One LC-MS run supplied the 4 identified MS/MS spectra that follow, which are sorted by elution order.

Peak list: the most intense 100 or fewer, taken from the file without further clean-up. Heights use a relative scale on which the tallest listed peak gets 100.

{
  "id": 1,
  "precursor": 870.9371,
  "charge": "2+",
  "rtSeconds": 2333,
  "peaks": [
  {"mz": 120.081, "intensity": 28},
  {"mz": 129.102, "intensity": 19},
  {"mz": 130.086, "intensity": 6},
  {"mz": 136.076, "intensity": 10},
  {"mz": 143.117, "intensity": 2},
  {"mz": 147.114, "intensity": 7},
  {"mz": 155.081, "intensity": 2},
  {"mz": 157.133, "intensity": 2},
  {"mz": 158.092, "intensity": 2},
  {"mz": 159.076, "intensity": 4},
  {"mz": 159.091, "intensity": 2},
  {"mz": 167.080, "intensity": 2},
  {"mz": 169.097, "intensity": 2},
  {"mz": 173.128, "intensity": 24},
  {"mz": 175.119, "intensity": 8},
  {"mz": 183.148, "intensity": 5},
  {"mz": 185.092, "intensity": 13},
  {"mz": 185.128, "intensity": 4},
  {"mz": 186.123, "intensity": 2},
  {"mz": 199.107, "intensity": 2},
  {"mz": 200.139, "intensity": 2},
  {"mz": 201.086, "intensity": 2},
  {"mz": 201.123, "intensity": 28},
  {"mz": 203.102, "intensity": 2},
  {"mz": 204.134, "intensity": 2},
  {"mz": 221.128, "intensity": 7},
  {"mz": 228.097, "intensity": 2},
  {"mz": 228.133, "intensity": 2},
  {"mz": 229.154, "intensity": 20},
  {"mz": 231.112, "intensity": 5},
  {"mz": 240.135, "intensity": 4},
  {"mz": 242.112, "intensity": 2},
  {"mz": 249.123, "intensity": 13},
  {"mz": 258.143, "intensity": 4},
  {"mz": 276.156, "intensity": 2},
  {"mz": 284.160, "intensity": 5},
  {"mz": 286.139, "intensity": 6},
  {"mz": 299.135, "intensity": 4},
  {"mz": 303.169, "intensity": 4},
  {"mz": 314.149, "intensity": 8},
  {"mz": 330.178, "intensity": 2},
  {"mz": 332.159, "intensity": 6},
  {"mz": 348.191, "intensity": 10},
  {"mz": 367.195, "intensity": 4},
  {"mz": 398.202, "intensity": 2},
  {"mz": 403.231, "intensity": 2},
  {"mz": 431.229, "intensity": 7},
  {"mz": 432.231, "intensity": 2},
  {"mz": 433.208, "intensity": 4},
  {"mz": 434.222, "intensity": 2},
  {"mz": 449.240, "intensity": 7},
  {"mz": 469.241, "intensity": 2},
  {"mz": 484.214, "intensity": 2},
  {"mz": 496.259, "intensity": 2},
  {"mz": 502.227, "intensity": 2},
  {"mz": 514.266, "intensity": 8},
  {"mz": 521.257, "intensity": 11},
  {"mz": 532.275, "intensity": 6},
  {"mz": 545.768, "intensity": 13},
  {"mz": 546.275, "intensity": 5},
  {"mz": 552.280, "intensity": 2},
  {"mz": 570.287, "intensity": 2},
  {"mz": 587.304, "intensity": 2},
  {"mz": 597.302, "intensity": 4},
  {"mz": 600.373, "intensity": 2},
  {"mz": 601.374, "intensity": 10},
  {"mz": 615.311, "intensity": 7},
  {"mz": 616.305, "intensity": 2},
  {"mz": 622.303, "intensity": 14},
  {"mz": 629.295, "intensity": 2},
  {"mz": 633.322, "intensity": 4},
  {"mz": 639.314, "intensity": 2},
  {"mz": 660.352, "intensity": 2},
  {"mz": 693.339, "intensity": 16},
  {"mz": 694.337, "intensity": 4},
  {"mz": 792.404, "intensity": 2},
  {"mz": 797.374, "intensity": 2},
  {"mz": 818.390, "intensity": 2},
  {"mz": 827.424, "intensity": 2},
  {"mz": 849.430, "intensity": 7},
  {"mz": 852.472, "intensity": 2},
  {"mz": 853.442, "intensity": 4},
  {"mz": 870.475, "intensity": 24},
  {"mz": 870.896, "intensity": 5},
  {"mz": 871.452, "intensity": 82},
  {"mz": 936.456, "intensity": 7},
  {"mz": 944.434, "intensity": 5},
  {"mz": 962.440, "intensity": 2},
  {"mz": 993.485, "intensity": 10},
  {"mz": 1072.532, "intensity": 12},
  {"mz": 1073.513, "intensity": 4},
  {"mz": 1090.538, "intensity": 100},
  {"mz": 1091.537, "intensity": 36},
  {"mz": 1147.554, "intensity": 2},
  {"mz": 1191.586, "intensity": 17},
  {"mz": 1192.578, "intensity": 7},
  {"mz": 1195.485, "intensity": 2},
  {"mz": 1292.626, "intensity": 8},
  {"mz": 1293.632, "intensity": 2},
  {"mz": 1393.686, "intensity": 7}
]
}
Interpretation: SIFTTTPGSGVATSGTEK
Assignment confidence: 0.99
Modified residues: none
Error: +1.1 ppm
From protein: Uncharacterized protein (PHATRDRAFT_38283, B7G5G0)
Assignments: 1090.538 [y12]; 1091.537 [y12 M+1]; 201.123 [b2]; 120.081 [immonium F]; 173.128 [a2]; 129.102 [y1-H2O]; 1191.586 [y13]; 693.339 [y7]; 622.303 [y6]; 185.092 [internal TT-H2O]; 249.123 [internal FT]; 545.768 [y12(2+)]; 1072.532 [y12-H2O]; 521.257 [y5]; 993.485 [y11]; 348.191 [b3]; 1292.626 [y14]; 147.114 [y1]; 849.430 [y9]; 936.456 [y10]; 1393.686 [y15]; 431.229 [b4-H2O]; 449.240 [b4]; 221.128 [internal FT-CO]; 130.086 [y1-NH3]; 532.275 [b5-H2O]; 231.112 [internal FT-H2O]; 633.322 [b6-H2O]; 1073.513 [y12-NH3]; 159.076 [internal GT]; 694.337 [y7 M+1]; 258.143 [y2-H2O]; 299.135 [internal PGSG]; 242.112 [internal PGS]; 432.231 [b4-H2O M+1]; 398.202 [internal PGSGV]; 434.222 [y4]; 469.241 [internal PGSGVA]; 155.081 [internal PG]; 199.107 [internal TP]; 228.133 [internal GVA]; 330.178 [b3-H2O]; 203.102 [internal TT]; 1293.632 [y14 M+1]; 276.156 [y2]; 792.404 [y8]; 827.424 [y17(2+)]

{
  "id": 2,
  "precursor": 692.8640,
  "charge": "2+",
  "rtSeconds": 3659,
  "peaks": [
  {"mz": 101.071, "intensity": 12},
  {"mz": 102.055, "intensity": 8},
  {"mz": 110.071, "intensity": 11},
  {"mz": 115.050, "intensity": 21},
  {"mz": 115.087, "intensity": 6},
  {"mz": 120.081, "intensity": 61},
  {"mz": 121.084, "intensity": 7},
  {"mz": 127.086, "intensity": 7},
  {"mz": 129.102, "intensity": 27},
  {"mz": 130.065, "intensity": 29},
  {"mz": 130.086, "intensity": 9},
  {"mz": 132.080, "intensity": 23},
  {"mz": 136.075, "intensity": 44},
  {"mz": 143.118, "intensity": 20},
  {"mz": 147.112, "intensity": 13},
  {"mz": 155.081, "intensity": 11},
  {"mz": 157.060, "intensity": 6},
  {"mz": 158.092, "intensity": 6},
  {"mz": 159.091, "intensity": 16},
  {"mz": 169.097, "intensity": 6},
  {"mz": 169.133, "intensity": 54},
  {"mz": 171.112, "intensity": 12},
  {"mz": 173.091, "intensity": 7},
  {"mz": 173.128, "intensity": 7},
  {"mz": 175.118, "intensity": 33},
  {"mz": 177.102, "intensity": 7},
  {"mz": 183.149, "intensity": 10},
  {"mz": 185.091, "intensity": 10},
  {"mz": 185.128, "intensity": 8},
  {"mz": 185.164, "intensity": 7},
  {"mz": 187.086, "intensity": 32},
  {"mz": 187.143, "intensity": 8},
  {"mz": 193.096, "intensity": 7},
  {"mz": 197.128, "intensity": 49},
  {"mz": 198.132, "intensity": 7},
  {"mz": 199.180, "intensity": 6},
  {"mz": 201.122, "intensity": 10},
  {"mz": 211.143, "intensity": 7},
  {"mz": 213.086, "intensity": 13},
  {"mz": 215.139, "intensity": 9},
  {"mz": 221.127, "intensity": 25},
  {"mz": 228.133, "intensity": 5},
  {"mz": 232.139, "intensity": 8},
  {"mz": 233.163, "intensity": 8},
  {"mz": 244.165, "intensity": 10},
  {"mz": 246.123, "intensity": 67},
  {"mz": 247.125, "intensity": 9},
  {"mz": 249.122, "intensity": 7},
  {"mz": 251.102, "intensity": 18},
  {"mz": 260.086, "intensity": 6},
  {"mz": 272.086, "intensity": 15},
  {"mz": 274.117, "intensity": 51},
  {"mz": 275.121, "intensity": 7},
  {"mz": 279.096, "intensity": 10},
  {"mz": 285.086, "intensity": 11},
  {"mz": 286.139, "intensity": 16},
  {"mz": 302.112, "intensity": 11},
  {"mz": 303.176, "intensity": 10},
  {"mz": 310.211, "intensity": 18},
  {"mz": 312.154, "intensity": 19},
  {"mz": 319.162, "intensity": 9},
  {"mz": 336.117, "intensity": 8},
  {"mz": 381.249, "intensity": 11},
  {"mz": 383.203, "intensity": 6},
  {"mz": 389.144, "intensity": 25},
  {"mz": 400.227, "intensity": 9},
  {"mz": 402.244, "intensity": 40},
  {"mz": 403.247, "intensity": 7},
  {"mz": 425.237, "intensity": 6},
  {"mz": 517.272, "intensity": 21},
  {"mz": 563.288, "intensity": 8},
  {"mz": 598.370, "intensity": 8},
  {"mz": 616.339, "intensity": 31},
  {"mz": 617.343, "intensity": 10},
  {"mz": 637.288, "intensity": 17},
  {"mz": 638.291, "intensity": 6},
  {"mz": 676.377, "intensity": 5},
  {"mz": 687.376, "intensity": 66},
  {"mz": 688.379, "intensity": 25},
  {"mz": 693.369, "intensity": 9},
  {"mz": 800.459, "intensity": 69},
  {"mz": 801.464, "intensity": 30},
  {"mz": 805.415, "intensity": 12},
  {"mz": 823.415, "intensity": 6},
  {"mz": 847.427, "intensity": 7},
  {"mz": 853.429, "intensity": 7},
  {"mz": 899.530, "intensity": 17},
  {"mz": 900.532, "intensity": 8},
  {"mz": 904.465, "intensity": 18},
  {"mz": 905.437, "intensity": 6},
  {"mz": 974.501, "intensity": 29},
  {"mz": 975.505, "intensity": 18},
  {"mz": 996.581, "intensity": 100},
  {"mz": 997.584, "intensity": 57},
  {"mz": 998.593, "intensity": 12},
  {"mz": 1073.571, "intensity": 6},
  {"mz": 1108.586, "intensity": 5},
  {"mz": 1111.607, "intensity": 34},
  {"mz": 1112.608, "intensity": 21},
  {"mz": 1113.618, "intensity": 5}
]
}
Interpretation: SWDPVLAVDVAGR
Assignment confidence: 0.99
Modified residues: none
Error: -0.9 ppm
From protein: S5 DRBM domain-containing protein (PHATRDRAFT_42848, B7FPS3)
Assignments: 996.581 [y10]; 800.459 [y8]; 246.123 [a2]; 687.376 [y7]; 997.584 [y10 M+1]; 274.117 [b2]; 402.244 [y4]; 1111.607 [y11]; 175.118 [y1]; 616.339 [y6]; 801.464 [y8 M+1]; 389.144 [b3]; 688.379 [y7 M+1]; 517.272 [y5]; 1112.608 [y11 M+1]; 312.154 [internal DPV]; 310.211 [internal PVL]; 899.530 [y9]; 159.091 [immonium W]; 286.139 [internal AVD]; 998.593 [y10 M+2]; 381.249 [internal PVLA]; 303.176 [y3]; 617.343 [y6 M+1]; 247.125 [a2 M+1]; 900.532 [y9 M+1]; 232.139 [y2]; 403.247 [y4 M+1]; 275.121 [b2 M+1]; 425.237 [internal DPVL]; 158.092 [y1-NH3]; 1113.618 [y11 M+2]; 228.133 [internal VAG]

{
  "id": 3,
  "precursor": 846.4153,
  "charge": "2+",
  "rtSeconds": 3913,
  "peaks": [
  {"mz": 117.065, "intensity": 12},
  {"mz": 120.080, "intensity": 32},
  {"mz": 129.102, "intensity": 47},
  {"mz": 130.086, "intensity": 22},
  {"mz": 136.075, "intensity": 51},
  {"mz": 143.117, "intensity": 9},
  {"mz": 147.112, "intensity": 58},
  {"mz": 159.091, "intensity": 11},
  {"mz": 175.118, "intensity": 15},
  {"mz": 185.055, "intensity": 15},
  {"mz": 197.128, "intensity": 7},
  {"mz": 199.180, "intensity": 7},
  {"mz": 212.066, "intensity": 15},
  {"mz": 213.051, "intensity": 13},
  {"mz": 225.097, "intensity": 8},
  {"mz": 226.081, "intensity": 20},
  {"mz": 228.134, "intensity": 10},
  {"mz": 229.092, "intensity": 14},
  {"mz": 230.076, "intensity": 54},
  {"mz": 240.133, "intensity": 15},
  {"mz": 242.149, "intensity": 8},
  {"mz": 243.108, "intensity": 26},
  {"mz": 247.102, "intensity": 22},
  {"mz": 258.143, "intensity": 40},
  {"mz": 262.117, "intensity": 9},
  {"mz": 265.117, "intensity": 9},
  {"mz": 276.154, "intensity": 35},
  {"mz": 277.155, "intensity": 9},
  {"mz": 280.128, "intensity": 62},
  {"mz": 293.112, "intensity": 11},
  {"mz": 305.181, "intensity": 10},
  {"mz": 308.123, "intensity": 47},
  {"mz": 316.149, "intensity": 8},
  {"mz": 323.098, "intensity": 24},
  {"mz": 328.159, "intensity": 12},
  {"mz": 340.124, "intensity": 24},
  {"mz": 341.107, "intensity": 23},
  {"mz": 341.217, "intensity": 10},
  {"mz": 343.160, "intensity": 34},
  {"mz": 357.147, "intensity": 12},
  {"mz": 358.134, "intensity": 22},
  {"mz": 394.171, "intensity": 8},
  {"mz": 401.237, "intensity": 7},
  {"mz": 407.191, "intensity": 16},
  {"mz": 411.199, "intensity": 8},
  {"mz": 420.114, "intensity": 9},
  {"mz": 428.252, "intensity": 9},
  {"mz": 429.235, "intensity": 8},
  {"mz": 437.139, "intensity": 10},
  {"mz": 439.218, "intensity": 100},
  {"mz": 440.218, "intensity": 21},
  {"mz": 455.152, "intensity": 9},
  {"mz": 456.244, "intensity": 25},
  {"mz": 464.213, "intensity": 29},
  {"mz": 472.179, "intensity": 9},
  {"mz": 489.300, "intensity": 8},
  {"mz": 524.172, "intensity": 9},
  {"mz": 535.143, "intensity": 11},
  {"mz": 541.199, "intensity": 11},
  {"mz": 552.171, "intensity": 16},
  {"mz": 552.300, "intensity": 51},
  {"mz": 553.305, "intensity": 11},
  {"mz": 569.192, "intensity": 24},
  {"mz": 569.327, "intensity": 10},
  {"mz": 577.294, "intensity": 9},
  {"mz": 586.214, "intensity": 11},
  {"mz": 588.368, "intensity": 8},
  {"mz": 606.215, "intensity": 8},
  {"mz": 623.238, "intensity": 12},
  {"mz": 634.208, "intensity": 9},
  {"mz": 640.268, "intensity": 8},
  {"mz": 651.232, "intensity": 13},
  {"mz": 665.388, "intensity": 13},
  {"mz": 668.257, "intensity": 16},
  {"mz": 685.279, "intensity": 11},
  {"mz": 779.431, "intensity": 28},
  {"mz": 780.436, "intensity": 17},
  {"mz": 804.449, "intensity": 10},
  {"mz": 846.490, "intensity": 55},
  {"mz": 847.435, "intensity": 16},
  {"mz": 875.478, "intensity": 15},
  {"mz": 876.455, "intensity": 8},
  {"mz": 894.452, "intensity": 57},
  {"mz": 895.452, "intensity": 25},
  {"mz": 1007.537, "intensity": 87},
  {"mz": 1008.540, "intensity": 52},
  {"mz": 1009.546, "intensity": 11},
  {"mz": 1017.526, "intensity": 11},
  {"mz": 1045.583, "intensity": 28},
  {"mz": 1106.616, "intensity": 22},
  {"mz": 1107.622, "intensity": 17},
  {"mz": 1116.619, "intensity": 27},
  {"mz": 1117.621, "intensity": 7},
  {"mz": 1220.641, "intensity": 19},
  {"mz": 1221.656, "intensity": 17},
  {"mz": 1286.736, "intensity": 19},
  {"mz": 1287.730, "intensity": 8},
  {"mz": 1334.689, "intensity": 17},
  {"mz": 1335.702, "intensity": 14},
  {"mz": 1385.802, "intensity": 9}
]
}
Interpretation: DNQNNVLDNLLYEK
Assignment confidence: 0.99
Modified residues: none
Error: -0.1 ppm
From protein: Limiting CO2-inducible protein B/C beta carbonyic anhydrase domain-containing protein (pt43233, A0A173LZ50)
Assignments: 439.218 [y3]; 1007.537 [y8]; 147.112 [y1]; 894.452 [y7]; 230.076 [b2]; 1008.540 [y8 M+1]; 136.075 [immonium Y]; 552.300 [y4]; 129.102 [y1-H2O]; 258.143 [y2-H2O]; 276.154 [y2]; 343.160 [internal LDN]; 779.431 [y6]; 243.108 [internal NQ]; 456.244 [internal LDNL]; 895.452 [y7 M+1]; 569.192 [b5-NH3]; 340.124 [b3-H2O]; 341.107 [b3-NH3]; 358.134 [b3]; 130.086 [y1-NH3]; 1106.616 [y9]; 440.218 [y3 M+1]; 1220.641 [y10]; 1107.622 [y9 M+1]; 1334.689 [y11]; 780.436 [y6 M+1]; 668.257 [b6-NH3]; 212.066 [b2-H2O]; 229.092 [internal NN]; 1335.702 [y11 M+1]; 213.051 [b2-NH3]; 665.388 [y5]; 328.159 [internal NNV]; 1009.546 [y8 M+2]; 685.279 [b6]; 553.305 [y4 M+1]; 293.112 [internal YE]; 586.214 [b5]; 341.217 [internal NLL]; 228.134 [internal NL]; 455.152 [b4-NH3]; 472.179 [b4]; 265.117 [internal YE-CO]; 277.155 [internal LY]

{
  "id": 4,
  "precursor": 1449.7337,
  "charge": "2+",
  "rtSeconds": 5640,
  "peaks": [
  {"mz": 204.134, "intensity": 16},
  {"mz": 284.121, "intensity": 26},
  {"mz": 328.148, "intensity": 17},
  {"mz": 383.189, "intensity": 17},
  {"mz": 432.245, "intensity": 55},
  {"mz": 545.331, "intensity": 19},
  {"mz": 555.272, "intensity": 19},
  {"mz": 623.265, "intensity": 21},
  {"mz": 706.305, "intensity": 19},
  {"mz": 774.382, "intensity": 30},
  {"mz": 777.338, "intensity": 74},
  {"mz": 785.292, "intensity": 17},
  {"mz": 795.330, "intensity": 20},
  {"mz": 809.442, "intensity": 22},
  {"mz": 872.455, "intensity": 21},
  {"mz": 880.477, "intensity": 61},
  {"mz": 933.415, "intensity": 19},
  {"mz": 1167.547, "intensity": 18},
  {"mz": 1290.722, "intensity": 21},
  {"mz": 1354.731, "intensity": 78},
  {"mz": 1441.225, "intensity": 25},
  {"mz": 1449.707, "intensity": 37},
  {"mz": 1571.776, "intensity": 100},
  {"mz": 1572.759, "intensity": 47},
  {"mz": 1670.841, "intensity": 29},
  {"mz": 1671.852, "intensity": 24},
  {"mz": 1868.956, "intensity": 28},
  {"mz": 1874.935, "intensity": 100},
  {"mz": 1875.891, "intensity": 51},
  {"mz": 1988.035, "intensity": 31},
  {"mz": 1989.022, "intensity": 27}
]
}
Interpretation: QEVGPETAVLGFVGC[Carbamidomethyl]PYTLATYIVEGK
Assignment confidence: 0.90
Modified residues: carbamidomethylation on C15
Error: +0.3 ppm
From protein: uroporphyrinogen decarboxylase (PTTT1_LOCUS46383, A0A8J9SHH4)
Assignments: 1874.935 [y17]; 1571.776 [y14]; 1354.731 [y12]; 880.477 [y8]; 432.245 [y4]; 1988.035 [y18]; 1670.841 [y15]; 1989.022 [y18 M+1]; 284.121 [internal GPE]; 1441.225 [p-NH3(2+)]; 1671.852 [y15 M+1]; 809.442 [y7]; 623.265 [b6-NH3]; 545.331 [y5]; 328.148 [internal PET]; 383.189 [internal EVGP]; 204.134 [y2]

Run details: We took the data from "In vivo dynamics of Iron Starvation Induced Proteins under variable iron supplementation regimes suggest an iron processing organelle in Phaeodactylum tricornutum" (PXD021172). Sample source (organism): Phaeodactylum tricornutum. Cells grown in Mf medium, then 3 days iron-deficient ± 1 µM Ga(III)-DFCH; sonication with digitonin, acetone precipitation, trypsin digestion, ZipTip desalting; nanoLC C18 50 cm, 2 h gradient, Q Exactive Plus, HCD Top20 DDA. The digestion used trypsin. Which instrument? Q Exactive Plus.